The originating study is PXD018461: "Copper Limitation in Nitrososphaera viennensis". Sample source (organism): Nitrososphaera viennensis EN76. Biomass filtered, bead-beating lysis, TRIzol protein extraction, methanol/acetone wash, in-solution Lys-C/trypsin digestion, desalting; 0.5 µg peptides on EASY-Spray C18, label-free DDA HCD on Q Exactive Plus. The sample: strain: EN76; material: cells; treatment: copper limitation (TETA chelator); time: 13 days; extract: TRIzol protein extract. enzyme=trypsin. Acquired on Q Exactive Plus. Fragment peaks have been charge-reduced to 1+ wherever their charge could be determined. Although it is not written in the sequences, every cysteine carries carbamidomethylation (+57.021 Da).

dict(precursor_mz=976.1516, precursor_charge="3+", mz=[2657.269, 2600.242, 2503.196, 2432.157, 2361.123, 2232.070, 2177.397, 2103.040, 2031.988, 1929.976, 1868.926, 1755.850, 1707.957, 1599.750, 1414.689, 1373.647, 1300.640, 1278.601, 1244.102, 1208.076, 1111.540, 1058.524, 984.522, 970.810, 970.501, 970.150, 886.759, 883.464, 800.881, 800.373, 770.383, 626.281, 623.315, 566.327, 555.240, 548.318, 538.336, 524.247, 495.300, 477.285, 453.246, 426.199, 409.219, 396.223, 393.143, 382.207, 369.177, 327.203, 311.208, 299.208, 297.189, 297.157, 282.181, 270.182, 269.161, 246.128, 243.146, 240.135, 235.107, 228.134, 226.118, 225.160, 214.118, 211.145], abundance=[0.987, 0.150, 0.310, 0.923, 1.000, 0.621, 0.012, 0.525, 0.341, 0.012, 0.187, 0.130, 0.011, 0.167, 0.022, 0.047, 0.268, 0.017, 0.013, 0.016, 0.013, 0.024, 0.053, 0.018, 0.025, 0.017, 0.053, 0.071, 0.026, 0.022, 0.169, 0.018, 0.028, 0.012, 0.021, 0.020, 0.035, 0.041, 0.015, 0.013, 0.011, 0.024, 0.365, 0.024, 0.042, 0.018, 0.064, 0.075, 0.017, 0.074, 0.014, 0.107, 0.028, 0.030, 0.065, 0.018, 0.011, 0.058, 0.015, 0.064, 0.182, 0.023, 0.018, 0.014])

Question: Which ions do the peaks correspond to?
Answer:
| m/z | ion |
|---|---|
| 226.118 | int. GPA |
| 228.134 | int. GIG |
| 235.107 | int. AY |
| 240.135 | int. PAA |
| 270.182 | b3+ |
| 297.157 | int. GPAA |
| 299.208 | a4+ |
| 327.203 | b4+ |
| 369.177 | int. PAAE |
| 409.219 | y3+ |
| 477.285 | b6-H2O+ |
| 495.300 | b6+ |
| 524.247 | y4+ |
| 538.336 | a7+ |
| 548.318 | b7-H2O+ |
| 566.327 | b7+ |
| 623.315 | y5+ |
| 770.383 | y6+ |
| 800.373 | y13++ |
| 800.881 | y13++ iso1 |
| 883.464 | y7+ |
| 970.150 | precursor-H2O+++ |
| 984.522 | y8+ |
| 1058.524 | b11+ |
| 1208.076 | y20-NH3++ |
| 1300.640 | y22++ |
| 1373.647 | y11+ |
| 1599.750 | y13+ |
| 1755.850 | y14+ |
| 1868.926 | y15+ |
| 2031.988 | y16+ |
| 2103.040 | y17+ |
| 2232.070 | y18+ |
| 2361.123 | y19+ |
| 2432.157 | y20+ |
| 2503.196 | y21+ |
| 2600.242 | y22+ |
| 2657.269 | y23+ |

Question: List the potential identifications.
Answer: VGIGPAAEEAYLRPETCQTIFVDFSR
P(correct): 0.99